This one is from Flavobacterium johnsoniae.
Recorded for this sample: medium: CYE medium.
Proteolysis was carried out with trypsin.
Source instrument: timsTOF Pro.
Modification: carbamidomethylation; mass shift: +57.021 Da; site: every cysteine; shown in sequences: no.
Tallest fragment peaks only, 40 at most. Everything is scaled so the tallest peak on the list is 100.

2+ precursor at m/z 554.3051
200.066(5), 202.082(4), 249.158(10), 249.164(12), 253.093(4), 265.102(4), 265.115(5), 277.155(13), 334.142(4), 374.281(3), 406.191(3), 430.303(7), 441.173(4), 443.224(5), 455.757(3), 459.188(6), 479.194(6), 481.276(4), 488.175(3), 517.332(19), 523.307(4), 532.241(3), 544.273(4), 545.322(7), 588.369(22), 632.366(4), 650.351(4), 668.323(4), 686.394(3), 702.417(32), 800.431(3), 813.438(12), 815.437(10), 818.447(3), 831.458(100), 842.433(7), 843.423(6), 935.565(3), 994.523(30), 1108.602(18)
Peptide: LYENASGLLK, high
Mods: none
Error: -1.4 ppm
Intensity explained: 61%
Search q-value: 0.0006
Organism: Flavobacterium johnsoniae
Neutral mass: 1106.596 Da
Cleavage: one end was not made by the enzyme
Residues the ladder does not order: G7-K10
Identified fragments:
- 831.458: y8
- 702.417: y7
- 994.523: y9
- 588.369: y6
- 517.332: y5
- 277.155: b2
- 813.438: y8-H2O
- 249.158: a2
- 430.303: y4